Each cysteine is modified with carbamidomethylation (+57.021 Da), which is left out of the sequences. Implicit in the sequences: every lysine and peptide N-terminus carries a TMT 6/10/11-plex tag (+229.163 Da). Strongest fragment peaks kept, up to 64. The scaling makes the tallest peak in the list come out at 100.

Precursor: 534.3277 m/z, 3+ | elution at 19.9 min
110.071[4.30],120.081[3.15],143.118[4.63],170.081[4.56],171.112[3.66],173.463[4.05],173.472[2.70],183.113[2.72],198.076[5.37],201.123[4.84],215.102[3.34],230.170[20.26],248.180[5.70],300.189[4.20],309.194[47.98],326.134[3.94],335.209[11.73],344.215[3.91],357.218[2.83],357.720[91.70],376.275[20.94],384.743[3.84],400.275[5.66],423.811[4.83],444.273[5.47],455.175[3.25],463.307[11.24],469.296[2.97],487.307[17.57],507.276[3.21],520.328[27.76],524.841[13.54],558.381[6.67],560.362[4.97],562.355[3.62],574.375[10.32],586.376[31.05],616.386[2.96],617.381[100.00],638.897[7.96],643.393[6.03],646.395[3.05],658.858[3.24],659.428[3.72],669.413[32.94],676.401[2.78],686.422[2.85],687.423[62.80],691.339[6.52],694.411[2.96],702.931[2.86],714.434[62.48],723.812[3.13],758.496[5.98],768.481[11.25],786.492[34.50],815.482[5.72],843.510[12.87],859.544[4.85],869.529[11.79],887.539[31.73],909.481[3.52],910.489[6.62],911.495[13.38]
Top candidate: GLSVTVTPPGSK 99%
Modifications: only the fixed ones
Elemental formula: C66[13C]8H127N15[15N]2O21
Explained intensity: 77%
Cleavages seen: 10 of 11
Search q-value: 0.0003
From protein: Pentafunctional AROM polypeptide (CTHT_0008860, G0S061)
Protein positions: 411-422
Species: Chaetomium thermophilum
Residues the ladder does not order: G1-L2
Identified fragments:
110.071[4.30] [none],120.081[3.15] [none],143.118[4.63] [none],170.081[4.56] [none],171.112[3.66] [none],173.463[4.05] [none],173.472[2.70] [none],183.113[2.72] [internal LS-H2O],198.076[5.37] [none],201.123[4.84] [internal LS],215.102[3.34] [none],230.170[20.26] [whole tag],248.180[5.70] [none],300.189[4.20] [y4-H2O++],309.194[47.98] [y4++],326.134[3.94] [none],335.209[11.73] [none],344.215[3.91] [none],357.218[2.83] [none],357.720[91.70] [y5++],376.275[20.94] [y1],384.743[3.84] [none],400.275[5.66] [b2],423.811[4.83] [none],444.273[5.47] [none],455.175[3.25] [none],463.307[11.24] [y2],469.296[2.97] [b3-H2O],487.307[17.57] [b3],507.276[3.21] [none],520.328[27.76] [y3],524.841[13.54] [none],558.381[6.67] [a4],560.362[4.97] [none],562.355[3.62] [none],574.375[10.32] [none],586.376[31.05] [b4],616.386[2.96] [none],617.381[100.00] [y4],638.897[7.96] [none],643.393[6.03] [none],646.395[3.05] [none],658.858[3.24] [none],659.428[3.72] [a5],669.413[32.94] [b5-H2O],676.401[2.78] [none],686.422[2.85] [none],687.423[62.80] [b5],691.339[6.52] [none],694.411[2.96] [none],702.931[2.86] [none],714.434[62.48] [y5],723.812[3.13] [none],758.496[5.98] [a6],768.481[11.25] [b6-H2O],786.492[34.50] [b6],815.482[5.72] [y6],843.510[12.87] [none],859.544[4.85] [a7],869.529[11.79] [b7-H2O],887.539[31.73] [b7],909.481[3.52] [none],910.489[6.62] [none],911.495[13.38] [none]

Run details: This sample is of Thermochaetoides thermophila origin. Digested with trypsin. The measurements used Q Exactive Plus as the mass spectrometer and HCD for fragmentation.